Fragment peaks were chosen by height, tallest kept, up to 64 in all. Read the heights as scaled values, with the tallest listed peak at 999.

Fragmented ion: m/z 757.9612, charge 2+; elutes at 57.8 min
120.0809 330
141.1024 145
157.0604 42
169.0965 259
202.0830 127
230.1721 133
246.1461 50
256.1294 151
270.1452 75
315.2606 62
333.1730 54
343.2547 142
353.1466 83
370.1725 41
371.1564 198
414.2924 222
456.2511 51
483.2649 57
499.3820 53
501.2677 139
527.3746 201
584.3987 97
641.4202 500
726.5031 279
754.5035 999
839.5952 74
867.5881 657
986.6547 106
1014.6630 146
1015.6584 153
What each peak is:
y2 +NL	246.1461
y5 +PAS	501.2677
b1 +[+229.1629]-I	343.2547
b2 +A	414.2924
b3 +L	527.3746
b4 +G	584.3987
b5 +G	641.4202
b6 +L	754.5035
b7 +L	867.5881
b8 +F	1014.6630
a1	315.2606
a3	499.3820
a7	839.5952
int. PA-CO	141.1024
int. PA	169.0965
int. SN	202.0830
int. PAS	256.1294
int. PASN	370.1725
immonium F	120.0809
tag ion	230.1721
b8+i	1015.6584
Candidate: [+229.1629]-IALGGLLFPASNL, probability 0.99
Mass error: +0.5 ppm; Bonds covered: 9 of 12; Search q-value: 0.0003; Protein match: Sex hormone-binding globulin (SHBG, P04278); Residues: 170-182; Neutral mass: 1513.908 Da; Cleavage: one end was not made by the enzyme; Residues the ladder does not order: P9-S11, N12-L13

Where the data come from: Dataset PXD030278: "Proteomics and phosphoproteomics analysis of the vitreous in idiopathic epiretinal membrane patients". Sample species: Homo sapiens. Sample details: material: vitreous humor. Enzymatic digestion was performed using trypsin. Tandem mass spectra were obtained on Orbitrap Exploris 480 by means of HCD fragmentation.